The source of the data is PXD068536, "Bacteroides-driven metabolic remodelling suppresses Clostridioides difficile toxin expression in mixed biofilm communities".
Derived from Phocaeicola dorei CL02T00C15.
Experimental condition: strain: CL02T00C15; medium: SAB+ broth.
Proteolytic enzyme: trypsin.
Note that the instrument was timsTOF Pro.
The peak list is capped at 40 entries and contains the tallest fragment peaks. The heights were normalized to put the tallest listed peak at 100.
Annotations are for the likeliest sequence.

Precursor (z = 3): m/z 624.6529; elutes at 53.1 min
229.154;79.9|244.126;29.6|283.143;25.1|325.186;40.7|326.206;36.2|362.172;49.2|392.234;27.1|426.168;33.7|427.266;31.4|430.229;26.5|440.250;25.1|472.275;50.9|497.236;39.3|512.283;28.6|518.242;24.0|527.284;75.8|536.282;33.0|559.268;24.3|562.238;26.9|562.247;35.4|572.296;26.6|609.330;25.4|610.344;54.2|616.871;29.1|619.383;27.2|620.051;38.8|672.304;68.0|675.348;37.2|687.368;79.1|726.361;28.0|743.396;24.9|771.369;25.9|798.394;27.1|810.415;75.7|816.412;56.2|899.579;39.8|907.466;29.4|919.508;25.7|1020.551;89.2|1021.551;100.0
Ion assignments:
y4 472.275
y6 +NT 687.368
y7 +E 816.412
b3 +FYD 426.168
b5 +FV 672.304
b6 +V 771.369
y7-H2O 798.394
a2 283.143
internal DFV 362.172
Leading candidate: FYDFVVATLENTPVKE [fairly confident, 90%]
Molecular formula: C88H130N18O27 | Monoisotopic mass: 1870.9353 Da | Error: +0.8 ppm | Share of listed intensity explained: 25% | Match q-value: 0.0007 | Order not shown by the fragments: F1-D3, F4-V5, A7-L9, N11-T12, P13-E16